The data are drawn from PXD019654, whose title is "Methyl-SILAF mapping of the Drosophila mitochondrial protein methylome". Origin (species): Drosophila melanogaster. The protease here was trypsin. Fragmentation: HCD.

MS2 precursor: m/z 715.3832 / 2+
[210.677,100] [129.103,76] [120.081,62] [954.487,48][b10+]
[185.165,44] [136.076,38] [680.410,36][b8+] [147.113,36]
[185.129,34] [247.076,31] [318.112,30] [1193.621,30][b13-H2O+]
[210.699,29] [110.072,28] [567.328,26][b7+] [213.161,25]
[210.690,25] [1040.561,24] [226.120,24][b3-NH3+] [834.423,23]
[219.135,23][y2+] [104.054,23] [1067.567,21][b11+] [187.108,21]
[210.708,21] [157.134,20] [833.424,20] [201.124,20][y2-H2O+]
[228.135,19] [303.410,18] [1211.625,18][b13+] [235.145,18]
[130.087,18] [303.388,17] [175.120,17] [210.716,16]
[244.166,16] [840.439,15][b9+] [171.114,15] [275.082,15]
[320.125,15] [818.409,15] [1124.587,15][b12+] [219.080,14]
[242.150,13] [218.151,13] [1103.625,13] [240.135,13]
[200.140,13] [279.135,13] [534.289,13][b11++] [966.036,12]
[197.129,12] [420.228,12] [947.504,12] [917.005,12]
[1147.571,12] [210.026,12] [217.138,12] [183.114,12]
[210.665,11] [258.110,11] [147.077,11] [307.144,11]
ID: KGGPGGIIC[+57.0215]NIGSVT (confidence 99%)
Formula: C60H104N18O20S
Calculated mass: 1428.7395 Da
Share of listed intensity explained: 20%
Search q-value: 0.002
Measured neutral mass: 1428.752 Da